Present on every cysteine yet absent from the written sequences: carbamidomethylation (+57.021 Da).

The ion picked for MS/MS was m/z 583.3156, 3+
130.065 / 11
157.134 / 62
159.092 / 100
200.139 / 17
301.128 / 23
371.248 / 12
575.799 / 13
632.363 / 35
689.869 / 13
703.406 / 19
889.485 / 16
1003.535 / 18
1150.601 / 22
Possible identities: {"ALWNIFNWAEISKR": "very likely, 90%"}
Elemental formula: C83H122N22O20
Matched intensity: 85%
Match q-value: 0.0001
Measured neutral mass: 1746.925 Da
Fragment annotation:
632.363: y5
703.406: y6
889.485: y7
1003.535: y8
1150.601: y9
575.799: y9++
157.134: a2
301.128: int(WN)
159.092: imm(W)

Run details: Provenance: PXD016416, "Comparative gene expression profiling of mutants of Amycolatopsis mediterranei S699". The analysed material came from Amycolatopsis mediterranei S699. Experimental condition: material: cells. Proteins were cut into peptides with trypsin. Measured on Q Exactive.